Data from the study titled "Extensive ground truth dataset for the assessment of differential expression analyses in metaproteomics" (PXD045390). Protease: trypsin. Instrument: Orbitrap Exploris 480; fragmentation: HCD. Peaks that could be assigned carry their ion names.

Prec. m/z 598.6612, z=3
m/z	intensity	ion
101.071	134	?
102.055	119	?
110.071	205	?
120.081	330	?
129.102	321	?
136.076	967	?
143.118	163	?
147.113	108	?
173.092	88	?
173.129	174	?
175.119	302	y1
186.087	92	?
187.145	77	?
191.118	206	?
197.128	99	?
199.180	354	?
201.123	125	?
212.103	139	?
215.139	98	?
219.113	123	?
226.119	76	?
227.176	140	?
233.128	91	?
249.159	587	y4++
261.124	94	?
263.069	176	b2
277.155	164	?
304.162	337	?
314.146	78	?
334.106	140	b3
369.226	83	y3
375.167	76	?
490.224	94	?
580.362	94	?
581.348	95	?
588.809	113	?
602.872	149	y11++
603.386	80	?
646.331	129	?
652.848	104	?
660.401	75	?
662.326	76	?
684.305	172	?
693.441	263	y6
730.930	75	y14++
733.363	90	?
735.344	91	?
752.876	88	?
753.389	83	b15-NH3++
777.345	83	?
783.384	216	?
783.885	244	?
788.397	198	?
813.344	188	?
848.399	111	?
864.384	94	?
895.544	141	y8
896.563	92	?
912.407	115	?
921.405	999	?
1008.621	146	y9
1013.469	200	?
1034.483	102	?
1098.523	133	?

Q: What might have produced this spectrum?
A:
1. M[Oxidation]DAAANPVITTPVKPPR | high, 90%
Likely interfering peptide: YPNYQITVEGHADER/3 at m/z 597.95, with b2 261.124, y2 304.162, b3 375.167, y4 490.224, y6 684.305, y7 813.344, y9 1013.469